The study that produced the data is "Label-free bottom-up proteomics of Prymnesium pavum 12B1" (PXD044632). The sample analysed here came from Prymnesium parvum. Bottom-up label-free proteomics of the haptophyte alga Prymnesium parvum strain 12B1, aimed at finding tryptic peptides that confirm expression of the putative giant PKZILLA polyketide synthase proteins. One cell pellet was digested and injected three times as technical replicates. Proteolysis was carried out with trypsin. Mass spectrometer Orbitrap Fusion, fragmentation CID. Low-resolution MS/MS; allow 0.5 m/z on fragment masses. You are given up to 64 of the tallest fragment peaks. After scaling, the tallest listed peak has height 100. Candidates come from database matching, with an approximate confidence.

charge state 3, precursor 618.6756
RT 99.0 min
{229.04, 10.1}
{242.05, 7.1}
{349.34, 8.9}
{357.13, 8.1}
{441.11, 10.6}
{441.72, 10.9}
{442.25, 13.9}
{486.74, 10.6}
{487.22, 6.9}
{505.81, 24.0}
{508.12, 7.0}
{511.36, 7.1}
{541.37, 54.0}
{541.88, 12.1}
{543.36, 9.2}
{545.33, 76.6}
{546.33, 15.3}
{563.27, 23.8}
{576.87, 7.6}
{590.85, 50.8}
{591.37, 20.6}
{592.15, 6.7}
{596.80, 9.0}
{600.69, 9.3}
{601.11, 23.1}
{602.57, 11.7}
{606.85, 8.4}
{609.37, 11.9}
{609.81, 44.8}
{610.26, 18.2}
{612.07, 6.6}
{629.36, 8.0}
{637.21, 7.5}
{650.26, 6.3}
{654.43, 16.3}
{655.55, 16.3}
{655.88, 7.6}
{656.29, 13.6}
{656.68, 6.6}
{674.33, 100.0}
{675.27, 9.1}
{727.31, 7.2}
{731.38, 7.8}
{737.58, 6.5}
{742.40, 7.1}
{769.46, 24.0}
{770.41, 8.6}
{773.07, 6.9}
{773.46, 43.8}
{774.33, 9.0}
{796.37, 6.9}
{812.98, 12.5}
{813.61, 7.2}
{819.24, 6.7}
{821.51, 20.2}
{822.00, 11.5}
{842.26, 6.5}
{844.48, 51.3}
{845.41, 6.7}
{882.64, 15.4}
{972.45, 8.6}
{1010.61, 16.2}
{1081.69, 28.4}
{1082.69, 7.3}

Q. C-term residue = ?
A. Lysine, K.

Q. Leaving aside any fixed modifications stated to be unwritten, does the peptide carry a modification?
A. Negative.

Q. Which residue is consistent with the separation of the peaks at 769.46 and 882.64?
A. Spacing 113.18 -> leucine or isoleucine (L/I), residue mass 113.08.

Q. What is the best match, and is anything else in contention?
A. LVLTNIDIQAVEPVDSK
Chance of being right: 99%
Close rivals: none

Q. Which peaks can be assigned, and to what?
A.
349.34  y(3)
545.33  y(5)
674.33  y(6)
773.46  y(7)
844.48  y(8)
972.45  y(9)
486.74  y(9)++
543.36  y(10)++
601.11  y(11)++
821.51  y(15)++
654.43  b(6)
769.46  b(7)
882.64  b(8)
441.72  b(8)++
1010.61  b(9)
505.81  b(9)++
1081.69  b(10)
590.85  b(11)++
541.37  b(5) or b(10)++
546.33  y(5) M+1
675.27  y(6) M+1
770.41  b(7) M+1
774.33  y(7) M+1
845.41  y(8) M+1
1082.69  b(10) M+1